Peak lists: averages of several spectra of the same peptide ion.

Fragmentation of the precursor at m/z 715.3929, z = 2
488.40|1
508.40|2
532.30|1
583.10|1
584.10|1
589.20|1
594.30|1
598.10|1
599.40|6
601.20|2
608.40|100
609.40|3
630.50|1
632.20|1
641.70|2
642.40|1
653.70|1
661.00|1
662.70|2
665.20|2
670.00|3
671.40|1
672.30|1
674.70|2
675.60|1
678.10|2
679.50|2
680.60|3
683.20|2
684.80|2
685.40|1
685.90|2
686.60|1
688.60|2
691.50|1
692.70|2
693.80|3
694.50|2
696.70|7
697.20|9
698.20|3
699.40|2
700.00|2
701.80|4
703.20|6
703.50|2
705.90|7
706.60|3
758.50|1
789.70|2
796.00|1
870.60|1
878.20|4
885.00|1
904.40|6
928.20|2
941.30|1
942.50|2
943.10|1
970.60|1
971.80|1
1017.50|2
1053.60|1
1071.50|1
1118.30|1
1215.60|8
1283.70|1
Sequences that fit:
1) TLPTIDAETEVIK | confident, 99%
Modifications: none | Formula: C63H108N14O23 | Explained intensity: 45% | Source protein: Uncharacterized helicase C15C4.05 (SPBC15C4.05, O60114) | Protein positions: 76-88 | Residues whose order the peaks leave open: T1-L2, P3-T4, D6-K13
Fragment ions:
608.40	y(11)++
904.40	y(8)
1017.50	y(9)
1215.60	y(11)

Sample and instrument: Organism of origin: Schizosaccharomyces pombe. The fragments were produced by CID. Expect fragment mass errors of up to 0.5 m/z.